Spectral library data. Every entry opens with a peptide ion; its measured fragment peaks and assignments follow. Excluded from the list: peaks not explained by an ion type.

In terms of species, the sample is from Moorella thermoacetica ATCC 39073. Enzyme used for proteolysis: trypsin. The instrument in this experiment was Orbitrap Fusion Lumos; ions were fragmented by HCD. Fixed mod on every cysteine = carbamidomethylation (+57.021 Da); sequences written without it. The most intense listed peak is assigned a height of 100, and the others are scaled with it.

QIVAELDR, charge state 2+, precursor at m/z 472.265
175.119 39 y_1
214.155 29 a_2
224.139 19 b_2-H2O
242.150 29 b_2
300.156 10 int VAE
324.193 12 b_3-NH3
403.227 22 y_3
463.260 41 precursor-H2O++
532.274 30 y_4
603.310 82 y_5
702.379 100 y_6
Confidence: 99%

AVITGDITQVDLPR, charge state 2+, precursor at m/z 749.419
143.118 48 a_2
171.113 41 b_2
175.119 21 y_1
187.144 9 int IT-CO
215.139 20 int IT
272.171 20 y_2
274.103 15 int TGD
284.196 16 b_3
385.255 45 y_3
387.186 17 int ITGD
500.283 20 y_4
557.296 10 b_6
599.352 17 y_5
727.412 19 y_6
828.457 65 y_7
941.542 31 y_8
1056.572 24 y_9
1113.592 83 b_11
1214.635 100 y_11
1327.716 21 y_12
Confidence: 99%

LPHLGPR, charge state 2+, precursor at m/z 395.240
110.072 44 imm H
158.092 23 y_1-NH3
175.119 94 y_1
183.149 17 a_2
290.172 100 y_5++
329.193 55 y_3
338.698 52 y_6++
442.277 92 y_4
579.337 64 y_5
659.357 17 y_6-NH3
676.394 25 y_6
Confidence: 99%

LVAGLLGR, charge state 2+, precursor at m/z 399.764
158.092 7 y_1-NH3
175.119 23 y_1
185.165 60 a_2
213.160 21 b_2
515.329 17 y_5
586.367 100 y_6
685.435 13 y_7
Confidence: 95%

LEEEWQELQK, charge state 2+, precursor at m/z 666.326
129.102 43 y_1-H2O
130.086 15 y_1-NH3
147.113 29 y_1
159.092 34 imm W
215.139 100 a_2
243.134 76 b_2
258.145 15 y_2-NH3
275.172 10 y_2
371.193 10 int QEL
372.179 10 b_3
388.258 15 y_3
444.186 12 int EWQ
517.300 31 y_4
627.345 9 y_5-H2O
628.329 12 y_5-NH3
645.359 26 y_5
831.434 43 y_6
960.481 23 y_7
1089.522 56 y_8
1218.572 12 y_9
1219.573 17 y_9 isotope
Confidence: 99%